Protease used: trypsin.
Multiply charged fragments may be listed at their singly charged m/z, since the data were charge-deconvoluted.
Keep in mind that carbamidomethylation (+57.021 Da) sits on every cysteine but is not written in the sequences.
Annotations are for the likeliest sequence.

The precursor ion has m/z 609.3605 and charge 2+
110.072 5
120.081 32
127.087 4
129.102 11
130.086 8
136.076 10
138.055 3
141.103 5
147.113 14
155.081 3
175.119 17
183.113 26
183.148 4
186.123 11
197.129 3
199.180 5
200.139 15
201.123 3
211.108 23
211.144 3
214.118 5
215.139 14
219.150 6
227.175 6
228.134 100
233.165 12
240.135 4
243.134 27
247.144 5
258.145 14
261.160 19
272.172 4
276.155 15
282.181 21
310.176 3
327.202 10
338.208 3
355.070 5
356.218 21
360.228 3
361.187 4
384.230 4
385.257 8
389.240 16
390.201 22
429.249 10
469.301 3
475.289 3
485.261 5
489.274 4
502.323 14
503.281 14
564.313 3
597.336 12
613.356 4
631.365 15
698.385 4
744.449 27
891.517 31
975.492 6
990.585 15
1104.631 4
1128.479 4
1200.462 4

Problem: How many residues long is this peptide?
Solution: The peptide is 10 residues long.

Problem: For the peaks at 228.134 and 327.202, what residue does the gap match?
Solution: The distance between the peaks is 99.068, which fits the residue mass of valine (V), 99.068.

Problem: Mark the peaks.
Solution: 147.11 [y1], 276.16 [y2], 389.24 [y3], 502.32 [y4], 631.37 [y5], 744.45 [y6], 891.52 [y7], 990.59 [y8], 1104.63 [y9], 228.13 [b2], 327.20 [b3], 129.10 [y1-H2O], 130.09 [y1-NH3], 258.15 [y2-H2O], 613.36 [y5-H2O], 211.11 [b2-NH3], 310.18 [b3-NH3], 698.39 [b6-H2O], 200.14 [a2], 186.12 [int(NV-CO)], 199.18 [int(LL-CO)], 214.12 [int(NV)], 215.14 [int(LE-CO)], 219.15 [int(VF-CO)], 227.18 [int(LL)], 233.17 [int(FL-CO)], 243.13 [int(LE)], 247.14 [int(VF)], 261.16 [int(FL)], 338.21 [int(LEL-H2O)], 356.22 [int(LEL)], 360.23 [int(VFL)], 361.19 [int(NVF)], 390.20 [int(FLE)], 469.30 [int(LELL)], 485.26 [int(ELLE)], 489.27 [int(VFLE)], 120.08 [F immonium]

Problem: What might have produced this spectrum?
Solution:
* LNVFLELLEK: 0.99

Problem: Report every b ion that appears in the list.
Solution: b2 and b3.

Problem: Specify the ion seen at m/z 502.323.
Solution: What appears at m/z 502.323 is y4, namely the last 4 residues (LLEK), charge 1+.

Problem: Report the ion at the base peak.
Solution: Ion b2 is the peak at m/z 228.134: the first 2 residues (LN), charge 1+.

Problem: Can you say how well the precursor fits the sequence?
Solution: Against the calculated m/z of 609.3606, the error is -0.2 ppm.